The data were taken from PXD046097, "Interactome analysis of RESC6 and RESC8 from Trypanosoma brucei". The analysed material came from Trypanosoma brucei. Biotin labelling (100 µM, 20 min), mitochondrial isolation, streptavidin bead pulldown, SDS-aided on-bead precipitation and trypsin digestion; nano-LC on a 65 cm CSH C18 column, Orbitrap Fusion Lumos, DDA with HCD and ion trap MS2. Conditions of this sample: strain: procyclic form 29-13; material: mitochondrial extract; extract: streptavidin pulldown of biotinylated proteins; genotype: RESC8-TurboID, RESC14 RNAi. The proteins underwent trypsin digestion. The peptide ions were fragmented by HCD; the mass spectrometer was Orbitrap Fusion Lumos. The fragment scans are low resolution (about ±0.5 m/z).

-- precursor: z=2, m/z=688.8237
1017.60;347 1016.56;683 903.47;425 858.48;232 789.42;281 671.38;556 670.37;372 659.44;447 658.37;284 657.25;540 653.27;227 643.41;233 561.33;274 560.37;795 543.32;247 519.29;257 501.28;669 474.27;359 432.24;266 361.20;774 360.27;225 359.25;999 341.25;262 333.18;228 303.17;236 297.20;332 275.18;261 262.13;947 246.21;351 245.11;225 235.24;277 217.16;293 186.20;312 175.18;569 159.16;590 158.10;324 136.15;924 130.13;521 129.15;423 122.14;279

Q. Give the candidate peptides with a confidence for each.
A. M(ox)NVLNVSEDPDK
Confidence: confident

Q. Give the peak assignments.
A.
359.25: y3
789.42: y7
903.47: y8
1016.56: y9
361.20: b3
129.15: y1-H2O
341.25: y3-H2O
245.11: b2-NH3
670.37: b6-NH3
333.18: a3
560.37: a5
262.13: b2 or y2
474.27: y4 or b4
360.27: y3 M+1
1017.60: y9 M+1

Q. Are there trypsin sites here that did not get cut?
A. None were missed.